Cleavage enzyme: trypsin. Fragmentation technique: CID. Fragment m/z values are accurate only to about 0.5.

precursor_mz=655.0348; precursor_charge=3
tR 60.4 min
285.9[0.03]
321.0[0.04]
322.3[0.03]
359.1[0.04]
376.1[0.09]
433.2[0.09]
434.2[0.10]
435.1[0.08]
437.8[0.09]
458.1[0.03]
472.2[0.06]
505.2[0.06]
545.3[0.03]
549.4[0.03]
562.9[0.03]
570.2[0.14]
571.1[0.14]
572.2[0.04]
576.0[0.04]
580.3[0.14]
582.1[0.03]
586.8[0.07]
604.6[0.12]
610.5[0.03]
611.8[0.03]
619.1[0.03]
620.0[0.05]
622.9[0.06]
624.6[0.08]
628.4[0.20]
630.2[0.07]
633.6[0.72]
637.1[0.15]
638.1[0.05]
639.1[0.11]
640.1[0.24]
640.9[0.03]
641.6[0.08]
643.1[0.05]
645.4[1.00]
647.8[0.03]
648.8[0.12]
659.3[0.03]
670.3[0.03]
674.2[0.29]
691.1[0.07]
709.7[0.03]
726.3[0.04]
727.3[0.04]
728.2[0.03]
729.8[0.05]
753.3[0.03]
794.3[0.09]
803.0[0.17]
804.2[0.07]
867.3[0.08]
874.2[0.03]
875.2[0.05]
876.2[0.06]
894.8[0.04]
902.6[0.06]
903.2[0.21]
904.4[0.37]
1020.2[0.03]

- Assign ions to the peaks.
    376.1 y1
  472.2 b6^2
  505.2 y2
  545.3 b3
  637.1 b9^2
  645.4 y8^2
  794.3 b11^2 or y11-H2O^2
  803.0 y11^2

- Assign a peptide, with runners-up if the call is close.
  (tmt)-EVSELRSELWEK(tmt)
Certainty: confident, 99%

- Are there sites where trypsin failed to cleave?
  1, on the C-terminal side of R6.